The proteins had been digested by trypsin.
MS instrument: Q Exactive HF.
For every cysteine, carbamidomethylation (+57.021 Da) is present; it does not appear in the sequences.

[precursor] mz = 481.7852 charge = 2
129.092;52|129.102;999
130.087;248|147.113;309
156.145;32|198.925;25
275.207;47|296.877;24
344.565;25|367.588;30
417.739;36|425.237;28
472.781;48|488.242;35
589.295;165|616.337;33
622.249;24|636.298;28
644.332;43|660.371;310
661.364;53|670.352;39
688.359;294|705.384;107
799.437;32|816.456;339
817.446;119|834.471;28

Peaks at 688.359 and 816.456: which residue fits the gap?
Observed difference: 128.097. Matching residue: lysine (K). Residue mass: 128.095.

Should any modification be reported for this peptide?
None.

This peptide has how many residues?
8 residues long.

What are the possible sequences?
RTETTVKK (confidence 0.95)

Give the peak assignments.
y1 +K 147.11 | y2 +K 275.21 | b4 488.24 | b5 +T 589.30 | b6 +V 688.36 | b7 +K 816.46 | y1-H2O 129.10 | y1-NH3 130.09 | b6-H2O 670.35 | b7-NH3 799.44 | a6 660.37 | prec-H2O^2 472.78

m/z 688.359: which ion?
Identity of m/z 688.359: b6 - the first 6 residues (RTETTV), charge 1+.